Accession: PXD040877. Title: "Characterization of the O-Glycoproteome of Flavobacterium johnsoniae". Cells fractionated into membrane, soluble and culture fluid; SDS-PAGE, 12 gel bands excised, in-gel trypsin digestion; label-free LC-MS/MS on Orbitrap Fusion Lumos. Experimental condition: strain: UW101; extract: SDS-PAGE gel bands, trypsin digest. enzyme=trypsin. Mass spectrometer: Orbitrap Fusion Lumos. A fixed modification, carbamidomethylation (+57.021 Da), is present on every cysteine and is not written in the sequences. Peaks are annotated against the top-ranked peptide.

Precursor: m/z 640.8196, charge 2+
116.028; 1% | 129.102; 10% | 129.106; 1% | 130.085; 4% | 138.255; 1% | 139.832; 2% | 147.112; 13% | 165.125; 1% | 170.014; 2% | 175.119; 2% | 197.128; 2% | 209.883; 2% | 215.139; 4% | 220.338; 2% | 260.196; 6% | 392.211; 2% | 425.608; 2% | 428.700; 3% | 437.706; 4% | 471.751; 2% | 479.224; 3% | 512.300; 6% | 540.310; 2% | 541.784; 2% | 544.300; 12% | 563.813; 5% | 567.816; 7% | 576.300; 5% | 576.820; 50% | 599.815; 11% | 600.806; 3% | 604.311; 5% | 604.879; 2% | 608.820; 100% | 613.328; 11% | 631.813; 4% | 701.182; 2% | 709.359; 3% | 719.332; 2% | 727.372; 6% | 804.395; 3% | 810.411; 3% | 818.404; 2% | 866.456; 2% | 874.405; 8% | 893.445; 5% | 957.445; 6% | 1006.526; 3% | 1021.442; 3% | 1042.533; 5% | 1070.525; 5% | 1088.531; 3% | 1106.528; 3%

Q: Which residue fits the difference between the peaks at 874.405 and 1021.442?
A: Spacing 147.037 -> methionine (M) with oxidation, residue mass 147.035.

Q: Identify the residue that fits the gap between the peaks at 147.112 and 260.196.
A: Gap 113.084: leucine or isoleucine (L/I), residue mass 113.084.

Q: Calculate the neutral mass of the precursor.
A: A neutral mass of 1279.625 Da follows from (m/z − 1.00728) × 2.

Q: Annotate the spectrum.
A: 147.112 y1 +K; 260.196 y2 +L; 576.300 y10^2+; 613.328 b5; 727.372 b7 +GG; 874.405 b8 +M[Oxidation]; 437.706 b8^2+; 1021.442 b9 +M[Oxidation]; 129.102 y1-H2O; 130.085 y1-NH3; 604.311 y6-CH4SO; 719.332 y7-CH4SO; 818.404 y8-CH4SO; 544.300 y10-CH4SO^2+; 709.359 b7-H2O; 810.411 b8-CH4SO; 428.700 b8-H2O^2+; 957.445 b9-CH4SO; 1070.525 b10-CH4SO; 215.139 a2; 608.820 parent-CH4SO^2+; 631.813 parent-H2O^2+

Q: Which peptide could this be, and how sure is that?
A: EIRVDGGM[Oxidation]M[Oxidation]LK - high, 99%